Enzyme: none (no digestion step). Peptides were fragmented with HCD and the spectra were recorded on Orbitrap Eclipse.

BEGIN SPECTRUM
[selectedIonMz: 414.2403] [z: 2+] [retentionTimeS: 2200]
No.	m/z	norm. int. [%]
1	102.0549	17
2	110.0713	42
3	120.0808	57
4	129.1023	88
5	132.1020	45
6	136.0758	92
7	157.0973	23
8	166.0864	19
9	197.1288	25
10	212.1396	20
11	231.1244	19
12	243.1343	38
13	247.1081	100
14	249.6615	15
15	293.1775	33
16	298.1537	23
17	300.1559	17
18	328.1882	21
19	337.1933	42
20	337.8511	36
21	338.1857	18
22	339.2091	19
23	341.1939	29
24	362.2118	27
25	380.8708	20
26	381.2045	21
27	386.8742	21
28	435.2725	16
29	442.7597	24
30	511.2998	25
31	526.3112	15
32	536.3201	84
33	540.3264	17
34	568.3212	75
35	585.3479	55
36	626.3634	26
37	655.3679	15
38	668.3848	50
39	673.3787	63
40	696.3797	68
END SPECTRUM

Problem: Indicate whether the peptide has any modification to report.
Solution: No, there is none to report.

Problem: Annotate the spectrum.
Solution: 132.1020 [y1], 157.0973 [a2], 243.1343 [y2-NH3], 300.1559 [y3-NH3], 341.1939 [b3], 362.2118 [y7-NH3++], 511.2998 [b5], 540.3264 [a6], 568.3212 [b6], 626.3634 [y6-NH3], 668.3848 [a7], 696.3797 [b7]

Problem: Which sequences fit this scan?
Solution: SPRLGGQL - good

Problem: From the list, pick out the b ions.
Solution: b3, b5, b6 and b7.

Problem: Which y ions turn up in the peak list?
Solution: y1.

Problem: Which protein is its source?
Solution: Pleckstrin homology-like domain family B member 1 (PHLDB1, Q86UU1), residues 349 to 356.